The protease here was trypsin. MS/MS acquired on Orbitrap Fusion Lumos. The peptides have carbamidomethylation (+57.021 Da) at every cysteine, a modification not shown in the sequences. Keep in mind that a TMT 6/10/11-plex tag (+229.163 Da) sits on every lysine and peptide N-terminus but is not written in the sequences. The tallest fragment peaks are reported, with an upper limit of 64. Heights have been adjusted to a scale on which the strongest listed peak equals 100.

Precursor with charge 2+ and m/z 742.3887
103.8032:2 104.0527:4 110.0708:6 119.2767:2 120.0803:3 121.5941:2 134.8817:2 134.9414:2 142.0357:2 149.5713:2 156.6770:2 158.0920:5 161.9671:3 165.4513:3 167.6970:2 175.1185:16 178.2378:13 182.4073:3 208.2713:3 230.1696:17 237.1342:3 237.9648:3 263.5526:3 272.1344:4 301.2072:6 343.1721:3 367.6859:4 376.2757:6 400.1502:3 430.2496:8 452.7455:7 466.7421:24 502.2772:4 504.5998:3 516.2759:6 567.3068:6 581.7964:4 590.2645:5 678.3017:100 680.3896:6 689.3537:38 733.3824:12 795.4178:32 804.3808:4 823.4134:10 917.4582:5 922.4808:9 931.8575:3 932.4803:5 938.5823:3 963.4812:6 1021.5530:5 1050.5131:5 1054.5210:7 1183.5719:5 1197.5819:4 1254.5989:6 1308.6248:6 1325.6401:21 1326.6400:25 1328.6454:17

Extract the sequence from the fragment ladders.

The precursor is at m/z 742.3887, its charge is 2+, and its neutral mass is 1482.763 Da.

y ladder as read from the C-terminus, with water plus a proton (19.018) as the base:
y1 175.1185: +156.1007 = R
y ion 689.3537: +514.2352 = a stretch that the mass alone does not identify
y ion 804.3808: +115.0271 = D
y ion 917.4582: +113.0774 = L/I
y ion 1054.5210: +137.0628 = H
y ion 1183.5719: +129.0509 = E
How far from the last y ion to MH+? 300.20 = A with the terminal +229.16

From the N-terminus, the b series, with one proton (1.007) as its origin:
b1 301.2072: +300.1999 = A with the terminal +229.16
b2 430.2496: +129.0424 = E
b3 567.3068: +137.0572 = H
b4 680.3896: +113.0828 = L/I
b5 795.4178: +115.0282 = D
b6 932.4803: +137.0625 = H

Across the two ladders, b 932.4803 to the complement of y 175.1185: 377.18 = a stretch that the mass alone does not identify

That gives AEHLDH<gap 377.18>R; these steps do not settle the rest. I and L are not distinguished.

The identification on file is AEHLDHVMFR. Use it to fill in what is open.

- VMF: calculated 377.177, observed 377.18
The whole peptide comes to 1482.760 Da, against 1482.763 measured.

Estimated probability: 0.99
Ions assigned:
104.0527	imm. M
110.0708	imm. H
120.0803	imm. F
158.0920	y1-NH3+
175.1185	y1+
230.1696	cleaved tag
301.2072	b1+
430.2496	b2+
466.7421	b6++
516.2759	b7++
567.3068	b3+
581.7964	b8++
680.3896	b4+
689.3537	y5+
733.3824	precursor-H2O++
795.4178	b5+
804.3808	y6+
917.4582	y7+
932.4803	b6+
1054.5210	y8+
1183.5719	y9+